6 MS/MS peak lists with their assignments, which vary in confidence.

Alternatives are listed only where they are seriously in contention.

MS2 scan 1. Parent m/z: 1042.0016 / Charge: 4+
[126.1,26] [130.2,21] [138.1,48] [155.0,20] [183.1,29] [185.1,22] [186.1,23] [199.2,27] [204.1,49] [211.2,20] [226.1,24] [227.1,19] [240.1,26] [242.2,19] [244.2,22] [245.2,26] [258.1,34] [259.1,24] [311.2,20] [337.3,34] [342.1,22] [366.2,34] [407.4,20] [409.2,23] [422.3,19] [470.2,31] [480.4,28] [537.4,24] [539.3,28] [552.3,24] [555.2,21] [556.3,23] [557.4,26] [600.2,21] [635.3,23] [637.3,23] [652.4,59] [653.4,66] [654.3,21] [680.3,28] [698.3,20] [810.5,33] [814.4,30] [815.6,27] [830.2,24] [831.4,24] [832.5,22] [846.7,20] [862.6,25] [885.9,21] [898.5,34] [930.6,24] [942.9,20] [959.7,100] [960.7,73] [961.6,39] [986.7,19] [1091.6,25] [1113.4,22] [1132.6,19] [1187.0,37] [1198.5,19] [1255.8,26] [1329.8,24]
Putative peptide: unidentified

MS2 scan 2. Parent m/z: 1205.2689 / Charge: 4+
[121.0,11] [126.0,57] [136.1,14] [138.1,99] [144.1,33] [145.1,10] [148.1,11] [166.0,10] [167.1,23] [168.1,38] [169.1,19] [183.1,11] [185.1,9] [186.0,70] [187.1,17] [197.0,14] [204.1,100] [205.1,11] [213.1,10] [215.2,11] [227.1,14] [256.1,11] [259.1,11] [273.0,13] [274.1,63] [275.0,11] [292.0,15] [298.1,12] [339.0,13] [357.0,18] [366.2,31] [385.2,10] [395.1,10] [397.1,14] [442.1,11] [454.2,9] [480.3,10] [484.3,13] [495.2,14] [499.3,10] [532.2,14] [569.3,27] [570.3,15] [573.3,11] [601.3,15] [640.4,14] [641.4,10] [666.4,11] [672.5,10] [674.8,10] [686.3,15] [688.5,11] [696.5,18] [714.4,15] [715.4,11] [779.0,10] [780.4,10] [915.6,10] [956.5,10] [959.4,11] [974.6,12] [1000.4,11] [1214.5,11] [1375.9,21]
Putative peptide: no confident match

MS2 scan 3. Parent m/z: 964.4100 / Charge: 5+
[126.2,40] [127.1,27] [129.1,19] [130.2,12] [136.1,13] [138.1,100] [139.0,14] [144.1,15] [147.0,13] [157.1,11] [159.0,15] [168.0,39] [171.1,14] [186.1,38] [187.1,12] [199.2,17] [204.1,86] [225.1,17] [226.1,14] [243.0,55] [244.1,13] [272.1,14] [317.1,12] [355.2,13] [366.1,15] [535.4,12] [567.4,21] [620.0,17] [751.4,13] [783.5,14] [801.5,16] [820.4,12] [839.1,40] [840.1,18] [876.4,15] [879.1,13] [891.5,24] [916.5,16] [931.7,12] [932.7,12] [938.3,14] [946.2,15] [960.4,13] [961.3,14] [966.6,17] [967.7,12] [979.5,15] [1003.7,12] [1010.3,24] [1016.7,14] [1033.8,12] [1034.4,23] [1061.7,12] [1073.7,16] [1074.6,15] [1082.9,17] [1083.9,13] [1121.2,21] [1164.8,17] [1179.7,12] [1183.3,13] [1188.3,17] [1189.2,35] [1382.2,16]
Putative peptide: unknown

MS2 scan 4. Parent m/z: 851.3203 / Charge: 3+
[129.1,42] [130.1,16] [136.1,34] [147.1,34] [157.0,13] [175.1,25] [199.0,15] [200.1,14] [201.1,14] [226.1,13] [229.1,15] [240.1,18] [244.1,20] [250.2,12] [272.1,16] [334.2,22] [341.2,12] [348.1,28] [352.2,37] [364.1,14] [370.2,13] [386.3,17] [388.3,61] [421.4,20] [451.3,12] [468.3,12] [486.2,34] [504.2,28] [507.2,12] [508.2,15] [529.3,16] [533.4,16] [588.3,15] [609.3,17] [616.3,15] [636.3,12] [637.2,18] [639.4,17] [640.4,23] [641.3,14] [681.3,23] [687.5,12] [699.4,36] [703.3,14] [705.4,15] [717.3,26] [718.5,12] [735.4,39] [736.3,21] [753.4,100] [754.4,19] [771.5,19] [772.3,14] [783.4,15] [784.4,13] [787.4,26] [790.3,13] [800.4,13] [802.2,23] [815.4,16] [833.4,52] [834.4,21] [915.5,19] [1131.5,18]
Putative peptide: no confident match

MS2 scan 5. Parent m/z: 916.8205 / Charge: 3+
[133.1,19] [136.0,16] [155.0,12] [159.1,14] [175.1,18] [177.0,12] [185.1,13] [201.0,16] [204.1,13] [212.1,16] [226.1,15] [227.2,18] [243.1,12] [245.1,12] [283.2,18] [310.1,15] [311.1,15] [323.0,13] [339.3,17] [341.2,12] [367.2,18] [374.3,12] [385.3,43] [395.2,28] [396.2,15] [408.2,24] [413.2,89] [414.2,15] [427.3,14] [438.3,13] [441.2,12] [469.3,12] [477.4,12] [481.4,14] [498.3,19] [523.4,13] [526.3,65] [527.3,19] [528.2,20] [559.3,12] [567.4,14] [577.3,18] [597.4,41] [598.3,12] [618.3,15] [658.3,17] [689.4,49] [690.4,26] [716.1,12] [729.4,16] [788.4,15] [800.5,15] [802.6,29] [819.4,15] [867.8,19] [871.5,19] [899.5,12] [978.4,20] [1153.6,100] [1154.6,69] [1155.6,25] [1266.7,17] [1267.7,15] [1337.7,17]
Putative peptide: not identified

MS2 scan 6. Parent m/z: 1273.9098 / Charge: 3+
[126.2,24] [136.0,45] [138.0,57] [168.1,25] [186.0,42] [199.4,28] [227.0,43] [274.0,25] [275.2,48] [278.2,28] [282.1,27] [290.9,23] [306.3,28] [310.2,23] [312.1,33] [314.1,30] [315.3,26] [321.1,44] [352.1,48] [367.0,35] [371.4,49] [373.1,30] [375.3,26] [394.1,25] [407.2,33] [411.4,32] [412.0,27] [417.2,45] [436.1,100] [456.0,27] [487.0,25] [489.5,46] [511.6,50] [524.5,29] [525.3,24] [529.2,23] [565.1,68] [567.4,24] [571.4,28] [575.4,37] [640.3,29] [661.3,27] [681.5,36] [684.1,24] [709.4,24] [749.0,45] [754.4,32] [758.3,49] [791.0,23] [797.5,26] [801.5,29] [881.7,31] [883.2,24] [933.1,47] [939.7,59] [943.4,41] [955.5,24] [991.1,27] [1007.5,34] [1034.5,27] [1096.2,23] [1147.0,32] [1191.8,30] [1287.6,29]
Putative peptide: none found

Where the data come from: The sample originates from Mus musculus. Note that the instrument was Orbitrap Fusion Lumos. Fragment tolerance: 0.5 m/z.